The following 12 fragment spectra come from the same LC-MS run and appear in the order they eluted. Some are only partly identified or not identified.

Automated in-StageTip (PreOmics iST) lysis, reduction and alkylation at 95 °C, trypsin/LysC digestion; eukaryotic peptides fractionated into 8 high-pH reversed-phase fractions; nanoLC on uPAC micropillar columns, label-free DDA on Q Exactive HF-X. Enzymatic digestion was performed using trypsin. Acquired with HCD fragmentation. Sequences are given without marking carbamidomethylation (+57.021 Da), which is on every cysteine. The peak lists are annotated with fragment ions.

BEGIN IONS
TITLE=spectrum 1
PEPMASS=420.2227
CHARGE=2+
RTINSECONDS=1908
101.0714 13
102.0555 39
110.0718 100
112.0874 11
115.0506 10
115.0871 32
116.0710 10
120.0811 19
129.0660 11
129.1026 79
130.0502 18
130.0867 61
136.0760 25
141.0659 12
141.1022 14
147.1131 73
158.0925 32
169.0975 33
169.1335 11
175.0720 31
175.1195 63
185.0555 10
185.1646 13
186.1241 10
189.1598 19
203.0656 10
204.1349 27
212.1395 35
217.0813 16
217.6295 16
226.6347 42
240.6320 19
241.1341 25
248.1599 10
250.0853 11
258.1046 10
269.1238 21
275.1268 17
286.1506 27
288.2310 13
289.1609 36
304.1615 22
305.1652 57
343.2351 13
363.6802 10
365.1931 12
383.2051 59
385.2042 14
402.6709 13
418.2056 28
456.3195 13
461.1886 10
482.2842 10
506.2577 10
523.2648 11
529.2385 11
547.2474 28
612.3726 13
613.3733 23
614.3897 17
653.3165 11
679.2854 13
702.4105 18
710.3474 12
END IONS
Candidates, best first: no confident match
Neutral mass: 838.431 Da

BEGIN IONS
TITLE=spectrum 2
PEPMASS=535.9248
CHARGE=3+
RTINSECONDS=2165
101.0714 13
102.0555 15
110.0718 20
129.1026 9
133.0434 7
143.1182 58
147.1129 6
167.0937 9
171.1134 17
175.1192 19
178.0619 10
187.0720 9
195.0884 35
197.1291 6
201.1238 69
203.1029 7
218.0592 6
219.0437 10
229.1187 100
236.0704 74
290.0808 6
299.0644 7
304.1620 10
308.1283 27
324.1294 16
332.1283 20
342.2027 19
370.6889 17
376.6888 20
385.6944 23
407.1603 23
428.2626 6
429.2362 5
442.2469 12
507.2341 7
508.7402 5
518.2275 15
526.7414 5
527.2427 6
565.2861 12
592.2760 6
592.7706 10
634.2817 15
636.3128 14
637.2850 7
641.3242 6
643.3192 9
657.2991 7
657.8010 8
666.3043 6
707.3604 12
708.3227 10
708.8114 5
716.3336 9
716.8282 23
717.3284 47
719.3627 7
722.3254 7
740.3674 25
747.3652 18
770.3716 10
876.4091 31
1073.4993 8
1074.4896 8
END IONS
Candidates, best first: unassigned
Neutral mass: 1604.753 Da

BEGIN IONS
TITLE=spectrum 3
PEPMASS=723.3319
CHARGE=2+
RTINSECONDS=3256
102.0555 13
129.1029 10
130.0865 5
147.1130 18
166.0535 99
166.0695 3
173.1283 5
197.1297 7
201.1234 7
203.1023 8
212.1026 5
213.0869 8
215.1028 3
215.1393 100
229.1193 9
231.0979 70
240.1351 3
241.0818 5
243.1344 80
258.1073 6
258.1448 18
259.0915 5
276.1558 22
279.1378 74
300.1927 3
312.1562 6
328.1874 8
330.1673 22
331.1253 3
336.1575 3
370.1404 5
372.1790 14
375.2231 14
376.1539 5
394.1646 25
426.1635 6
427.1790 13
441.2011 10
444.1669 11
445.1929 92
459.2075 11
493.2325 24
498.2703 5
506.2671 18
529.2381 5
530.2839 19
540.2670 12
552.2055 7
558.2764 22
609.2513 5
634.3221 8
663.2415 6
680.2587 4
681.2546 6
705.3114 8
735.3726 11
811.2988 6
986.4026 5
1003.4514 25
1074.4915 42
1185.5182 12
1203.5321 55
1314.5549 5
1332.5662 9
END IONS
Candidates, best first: unidentified
Neutral mass: 1444.649 Da

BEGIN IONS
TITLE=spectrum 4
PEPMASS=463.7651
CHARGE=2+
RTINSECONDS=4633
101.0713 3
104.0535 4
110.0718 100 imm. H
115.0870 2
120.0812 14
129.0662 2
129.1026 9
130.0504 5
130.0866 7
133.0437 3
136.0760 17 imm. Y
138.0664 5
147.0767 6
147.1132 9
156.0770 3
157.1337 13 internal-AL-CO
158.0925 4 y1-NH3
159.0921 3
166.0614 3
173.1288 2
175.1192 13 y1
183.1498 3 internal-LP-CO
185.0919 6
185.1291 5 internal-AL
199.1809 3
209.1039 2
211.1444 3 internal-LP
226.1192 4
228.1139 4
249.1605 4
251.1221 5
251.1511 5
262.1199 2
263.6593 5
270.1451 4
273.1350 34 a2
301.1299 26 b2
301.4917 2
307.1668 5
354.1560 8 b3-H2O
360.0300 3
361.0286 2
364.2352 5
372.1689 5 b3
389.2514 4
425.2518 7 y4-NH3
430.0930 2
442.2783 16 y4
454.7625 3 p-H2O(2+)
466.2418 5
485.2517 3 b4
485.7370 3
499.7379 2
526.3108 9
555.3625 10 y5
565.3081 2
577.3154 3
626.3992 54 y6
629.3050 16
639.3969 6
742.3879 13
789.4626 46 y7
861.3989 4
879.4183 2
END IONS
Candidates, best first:
1) HYALPLGR [70%]
2) HYAIPLGR [10%]
3) anything else [20%]
Neutral mass: 925.516 Da

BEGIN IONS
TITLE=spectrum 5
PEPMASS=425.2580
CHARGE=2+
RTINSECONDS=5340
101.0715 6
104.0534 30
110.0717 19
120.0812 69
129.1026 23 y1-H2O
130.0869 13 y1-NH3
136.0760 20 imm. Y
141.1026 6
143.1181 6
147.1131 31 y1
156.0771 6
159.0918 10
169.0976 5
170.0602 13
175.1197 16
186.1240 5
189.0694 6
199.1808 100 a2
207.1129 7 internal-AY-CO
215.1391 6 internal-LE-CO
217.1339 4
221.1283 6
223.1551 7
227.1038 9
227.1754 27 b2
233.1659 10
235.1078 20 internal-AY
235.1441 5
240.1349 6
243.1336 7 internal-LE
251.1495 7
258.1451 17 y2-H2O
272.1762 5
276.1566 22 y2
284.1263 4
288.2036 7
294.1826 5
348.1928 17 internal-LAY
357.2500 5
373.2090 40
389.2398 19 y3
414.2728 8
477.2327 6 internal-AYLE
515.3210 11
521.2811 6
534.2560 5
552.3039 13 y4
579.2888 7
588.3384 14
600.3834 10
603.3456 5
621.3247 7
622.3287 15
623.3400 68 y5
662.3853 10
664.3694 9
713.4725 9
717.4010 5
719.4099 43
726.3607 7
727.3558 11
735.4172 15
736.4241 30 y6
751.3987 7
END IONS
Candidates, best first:
1) LLAYLEK [65%]
2) ILAYLEK [25%]
Neutral mass: 848.501 Da

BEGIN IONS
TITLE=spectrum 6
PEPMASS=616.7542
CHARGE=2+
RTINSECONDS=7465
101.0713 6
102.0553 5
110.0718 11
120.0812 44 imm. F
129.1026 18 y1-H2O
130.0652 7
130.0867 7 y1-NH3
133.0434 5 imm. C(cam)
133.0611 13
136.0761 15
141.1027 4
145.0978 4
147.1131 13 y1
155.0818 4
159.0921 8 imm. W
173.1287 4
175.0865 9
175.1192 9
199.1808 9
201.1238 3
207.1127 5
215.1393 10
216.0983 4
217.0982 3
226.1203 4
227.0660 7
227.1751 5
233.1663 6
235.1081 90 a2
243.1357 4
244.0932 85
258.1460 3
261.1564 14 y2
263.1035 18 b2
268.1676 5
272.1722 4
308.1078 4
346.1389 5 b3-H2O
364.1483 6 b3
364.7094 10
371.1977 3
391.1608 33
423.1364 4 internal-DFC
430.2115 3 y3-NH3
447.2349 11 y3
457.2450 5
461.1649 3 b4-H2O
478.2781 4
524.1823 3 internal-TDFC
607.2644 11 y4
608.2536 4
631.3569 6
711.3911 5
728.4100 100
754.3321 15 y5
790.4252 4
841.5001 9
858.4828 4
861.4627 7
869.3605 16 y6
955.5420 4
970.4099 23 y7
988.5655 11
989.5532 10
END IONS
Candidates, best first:
1) DFTDFCWNK [99%]
Elemental formula: C56H73N13O17S | Bond coverage: 7 of 8 | Neutral mass: 1231.494 Da

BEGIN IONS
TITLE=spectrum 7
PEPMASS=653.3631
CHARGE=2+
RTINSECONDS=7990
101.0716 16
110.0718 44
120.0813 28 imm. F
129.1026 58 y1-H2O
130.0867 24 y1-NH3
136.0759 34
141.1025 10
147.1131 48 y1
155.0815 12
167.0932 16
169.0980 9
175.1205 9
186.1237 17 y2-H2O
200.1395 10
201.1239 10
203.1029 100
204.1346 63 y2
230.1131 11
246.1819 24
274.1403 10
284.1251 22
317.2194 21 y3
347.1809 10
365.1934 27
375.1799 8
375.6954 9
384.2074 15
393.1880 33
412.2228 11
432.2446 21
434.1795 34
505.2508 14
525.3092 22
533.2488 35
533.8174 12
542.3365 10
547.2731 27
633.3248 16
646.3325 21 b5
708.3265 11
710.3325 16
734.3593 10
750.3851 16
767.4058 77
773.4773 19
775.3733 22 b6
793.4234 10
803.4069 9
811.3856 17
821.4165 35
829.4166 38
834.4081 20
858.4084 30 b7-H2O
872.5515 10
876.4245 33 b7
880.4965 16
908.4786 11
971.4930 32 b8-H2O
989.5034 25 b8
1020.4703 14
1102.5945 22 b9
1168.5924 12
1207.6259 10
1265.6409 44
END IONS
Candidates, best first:
1) EGRFRETLLGK [65%]
2) anything else [35%]
Neutral mass: 1304.712 Da

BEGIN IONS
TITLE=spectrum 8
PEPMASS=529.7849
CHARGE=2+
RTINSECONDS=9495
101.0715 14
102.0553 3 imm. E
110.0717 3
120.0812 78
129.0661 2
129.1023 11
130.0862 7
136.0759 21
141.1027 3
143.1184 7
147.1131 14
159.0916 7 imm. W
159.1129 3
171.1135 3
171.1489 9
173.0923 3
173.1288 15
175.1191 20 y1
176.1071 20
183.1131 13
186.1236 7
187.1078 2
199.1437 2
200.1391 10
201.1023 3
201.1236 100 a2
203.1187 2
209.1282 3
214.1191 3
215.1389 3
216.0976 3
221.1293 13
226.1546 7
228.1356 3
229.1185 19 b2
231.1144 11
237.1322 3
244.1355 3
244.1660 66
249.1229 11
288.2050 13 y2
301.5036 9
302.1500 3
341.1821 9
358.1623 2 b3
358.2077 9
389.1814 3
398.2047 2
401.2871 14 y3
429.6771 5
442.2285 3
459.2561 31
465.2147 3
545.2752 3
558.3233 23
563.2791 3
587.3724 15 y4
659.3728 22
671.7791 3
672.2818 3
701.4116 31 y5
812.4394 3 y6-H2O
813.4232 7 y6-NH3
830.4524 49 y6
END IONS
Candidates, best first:
1) DLENWLLR [95%]
Elemental formula: C48H75N13O14 | Bond coverage: 6 of 7 | Neutral mass: 1057.555 Da

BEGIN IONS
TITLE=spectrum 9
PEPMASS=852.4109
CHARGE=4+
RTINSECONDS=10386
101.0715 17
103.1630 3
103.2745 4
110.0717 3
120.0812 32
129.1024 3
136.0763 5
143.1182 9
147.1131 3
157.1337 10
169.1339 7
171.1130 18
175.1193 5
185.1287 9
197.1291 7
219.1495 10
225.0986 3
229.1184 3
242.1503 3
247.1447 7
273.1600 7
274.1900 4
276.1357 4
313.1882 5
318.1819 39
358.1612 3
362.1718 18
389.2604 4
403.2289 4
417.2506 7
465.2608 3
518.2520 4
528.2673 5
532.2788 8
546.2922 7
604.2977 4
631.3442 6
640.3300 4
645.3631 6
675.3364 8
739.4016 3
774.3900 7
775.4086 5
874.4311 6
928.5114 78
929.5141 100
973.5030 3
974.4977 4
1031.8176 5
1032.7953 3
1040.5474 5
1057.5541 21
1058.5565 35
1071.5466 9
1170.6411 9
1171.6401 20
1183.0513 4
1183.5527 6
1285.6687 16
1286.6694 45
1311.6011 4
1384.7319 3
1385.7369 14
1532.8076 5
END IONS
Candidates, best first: unknown
Neutral mass: 3405.614 Da

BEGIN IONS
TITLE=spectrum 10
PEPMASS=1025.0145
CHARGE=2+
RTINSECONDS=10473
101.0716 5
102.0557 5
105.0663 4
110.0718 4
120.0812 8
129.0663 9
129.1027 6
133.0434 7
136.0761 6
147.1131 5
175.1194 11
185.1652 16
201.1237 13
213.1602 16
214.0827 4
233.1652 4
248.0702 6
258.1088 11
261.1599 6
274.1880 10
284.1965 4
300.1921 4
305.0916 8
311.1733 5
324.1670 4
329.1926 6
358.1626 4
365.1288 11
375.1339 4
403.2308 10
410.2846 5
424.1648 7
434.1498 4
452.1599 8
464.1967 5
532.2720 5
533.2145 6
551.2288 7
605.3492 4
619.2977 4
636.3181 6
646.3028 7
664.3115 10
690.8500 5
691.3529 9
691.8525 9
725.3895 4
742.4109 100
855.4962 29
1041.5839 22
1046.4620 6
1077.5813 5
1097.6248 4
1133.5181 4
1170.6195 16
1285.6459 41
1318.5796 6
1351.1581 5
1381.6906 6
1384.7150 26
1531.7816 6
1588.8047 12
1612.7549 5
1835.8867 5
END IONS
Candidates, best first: unidentified
Neutral mass: 2048.014 Da
A peptide near this m/z would explain some peaks: VLSCGFVDEWLPLEEVR/2 at m/z 1024.51, with y1 175.1194, b2 213.1602, y2 274.1880, b3 300.1921, y3 403.2308, y4 532.2720, b6 664.3115, y6 742.4109, y7 855.4962, y9 1170.6195, y10 1285.6459, y11 1384.7150, y12 1531.7816, y13 1588.8047

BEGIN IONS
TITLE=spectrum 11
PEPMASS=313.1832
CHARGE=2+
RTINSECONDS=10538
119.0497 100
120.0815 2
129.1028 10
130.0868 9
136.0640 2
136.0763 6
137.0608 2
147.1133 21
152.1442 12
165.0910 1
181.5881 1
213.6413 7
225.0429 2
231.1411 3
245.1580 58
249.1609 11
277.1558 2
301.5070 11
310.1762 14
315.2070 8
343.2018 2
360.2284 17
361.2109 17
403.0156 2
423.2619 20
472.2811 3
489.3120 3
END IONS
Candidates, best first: none found
Neutral mass: 624.352 Da

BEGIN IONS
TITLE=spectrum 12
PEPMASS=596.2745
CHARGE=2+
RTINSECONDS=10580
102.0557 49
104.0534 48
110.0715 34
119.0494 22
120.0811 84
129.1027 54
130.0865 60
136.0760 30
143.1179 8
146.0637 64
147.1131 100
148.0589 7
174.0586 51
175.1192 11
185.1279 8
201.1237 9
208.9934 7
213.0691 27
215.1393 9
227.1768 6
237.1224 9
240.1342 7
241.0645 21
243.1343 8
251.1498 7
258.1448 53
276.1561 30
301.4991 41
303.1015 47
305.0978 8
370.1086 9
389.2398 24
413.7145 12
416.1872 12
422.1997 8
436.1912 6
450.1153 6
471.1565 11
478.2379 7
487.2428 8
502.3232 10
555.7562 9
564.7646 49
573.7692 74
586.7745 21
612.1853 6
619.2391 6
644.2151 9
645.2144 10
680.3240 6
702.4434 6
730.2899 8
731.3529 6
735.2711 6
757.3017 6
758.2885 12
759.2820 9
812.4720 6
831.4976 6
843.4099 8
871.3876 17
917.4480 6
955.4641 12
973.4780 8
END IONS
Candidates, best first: unassigned
Neutral mass: 1190.534 Da